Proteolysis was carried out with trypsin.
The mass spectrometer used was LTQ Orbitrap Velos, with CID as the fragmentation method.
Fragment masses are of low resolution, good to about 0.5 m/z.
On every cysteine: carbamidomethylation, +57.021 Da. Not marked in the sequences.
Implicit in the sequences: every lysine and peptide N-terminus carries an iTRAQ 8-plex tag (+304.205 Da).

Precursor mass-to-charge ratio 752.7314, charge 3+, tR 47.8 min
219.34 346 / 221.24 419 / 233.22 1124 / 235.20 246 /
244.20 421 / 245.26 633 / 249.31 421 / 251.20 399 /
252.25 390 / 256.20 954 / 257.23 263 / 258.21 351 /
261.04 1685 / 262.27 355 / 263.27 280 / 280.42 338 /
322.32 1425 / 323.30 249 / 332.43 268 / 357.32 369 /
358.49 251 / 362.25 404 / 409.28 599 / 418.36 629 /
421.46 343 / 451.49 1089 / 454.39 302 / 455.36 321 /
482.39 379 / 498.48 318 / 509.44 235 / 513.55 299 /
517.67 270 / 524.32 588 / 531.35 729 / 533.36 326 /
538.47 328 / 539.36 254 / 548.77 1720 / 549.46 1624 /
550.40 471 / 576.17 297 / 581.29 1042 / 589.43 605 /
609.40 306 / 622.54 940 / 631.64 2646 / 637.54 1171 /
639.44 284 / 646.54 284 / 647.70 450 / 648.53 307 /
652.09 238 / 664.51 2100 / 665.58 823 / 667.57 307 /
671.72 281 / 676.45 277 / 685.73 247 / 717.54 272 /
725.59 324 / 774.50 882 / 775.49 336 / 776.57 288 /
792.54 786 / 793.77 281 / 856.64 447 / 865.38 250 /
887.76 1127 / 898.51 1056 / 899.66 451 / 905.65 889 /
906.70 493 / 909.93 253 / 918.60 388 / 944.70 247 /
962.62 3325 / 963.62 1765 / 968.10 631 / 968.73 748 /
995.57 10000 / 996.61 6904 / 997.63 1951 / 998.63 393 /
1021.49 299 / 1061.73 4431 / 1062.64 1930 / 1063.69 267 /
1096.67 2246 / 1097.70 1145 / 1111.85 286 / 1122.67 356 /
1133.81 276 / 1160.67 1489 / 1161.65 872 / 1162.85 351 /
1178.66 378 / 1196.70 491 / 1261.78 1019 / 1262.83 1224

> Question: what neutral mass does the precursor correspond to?
In daltons, 2255.172, from (m/z − 1.00728) × 3.

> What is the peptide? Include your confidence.
LDDGSIGVVTPYADQVFR
Probability: 0.99

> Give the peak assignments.
y2 (322.32); y3 (421.46); y4 (549.46); y5 (664.51); y7 (898.51); y8 (995.57); y9 (1096.67); y9(2+) (548.77); y12(2+) (676.45); b1 (418.36); b2 (533.36); b5 (792.54); b6 (905.65); b7 (962.62); b8 (1061.73); b9 (1160.67); b9(2+) (581.29); b10 (1261.78); b10(2+) (631.64); b15(2+) (918.60); b16(2+) (968.10); b5-H2O (774.50); b10-H2O(2+) (622.54); y4 M+1 (550.40); y5 M+1 (665.58); b5-H2O M+1 (775.49); y7 M+1 (899.66); b6 M+1 (906.70); b7 M+1 (963.62); y8 M+1 (996.61); b8 M+1 (1062.64); y9 M+1 (1097.70); b9 M+1 (1161.65)

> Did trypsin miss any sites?
No site was missed.

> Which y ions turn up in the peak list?
y2, y3, y4, y5, y7, y8, y9 and y12.

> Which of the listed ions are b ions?
b1, b2, b5, b6, b7, b8, b9, b10, b15 and b16.

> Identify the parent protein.
Helicase with zinc finger (Helz, A0A8I6AMR5, Rattus norvegicus), residues 962 to 979; number of other genes with the same peptide: 1.